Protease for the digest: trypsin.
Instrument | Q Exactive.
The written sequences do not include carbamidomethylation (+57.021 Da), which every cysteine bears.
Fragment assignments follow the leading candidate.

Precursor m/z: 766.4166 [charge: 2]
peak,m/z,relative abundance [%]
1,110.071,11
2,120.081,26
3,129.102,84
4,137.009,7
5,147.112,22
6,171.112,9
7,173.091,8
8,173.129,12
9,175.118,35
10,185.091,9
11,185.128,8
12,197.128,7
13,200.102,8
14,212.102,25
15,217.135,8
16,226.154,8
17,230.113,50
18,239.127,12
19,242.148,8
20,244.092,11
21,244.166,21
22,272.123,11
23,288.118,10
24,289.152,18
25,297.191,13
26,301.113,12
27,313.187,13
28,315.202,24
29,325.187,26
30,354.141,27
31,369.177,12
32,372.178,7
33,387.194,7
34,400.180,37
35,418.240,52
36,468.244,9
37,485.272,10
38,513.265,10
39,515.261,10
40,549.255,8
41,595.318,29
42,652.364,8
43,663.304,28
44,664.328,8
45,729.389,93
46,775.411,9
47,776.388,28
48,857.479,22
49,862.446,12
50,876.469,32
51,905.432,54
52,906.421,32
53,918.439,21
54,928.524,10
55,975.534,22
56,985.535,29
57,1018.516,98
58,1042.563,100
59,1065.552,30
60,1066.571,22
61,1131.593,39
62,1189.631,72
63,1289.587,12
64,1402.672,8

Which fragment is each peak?
| m/z | ion |
|---|---|
| 175.118 | y1 |
| 418.240 | y4 |
| 729.389 | y7 |
| 857.479 | y8 |
| 928.524 | y9 |
| 985.535 | y10 |
| 1042.563 | y11 |
| 1189.631 | y12 |
| 595.318 | y12 2+ |
| 230.113 | b3 |
| 515.261 | y5-H2O |
| 212.102 | b3-H2O |
| 325.187 | b4-H2O |
| 288.118 | DTA internal |
| 297.191 | AKP internal |
| 120.081 | Imm-F |

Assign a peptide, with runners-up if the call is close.
AASIFGGAKPVDTAAR
Confidence in the match: confident

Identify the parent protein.
Eukaryotic translation initiation factor 4B (EIF4B, I0FPS4, Macaca mulatta), residues 353 to 368 (not unique: other genes encoding it, 1).

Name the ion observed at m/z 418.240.
m/z 418.240 is y4: the last 4 residues (TAAR), charge 1+.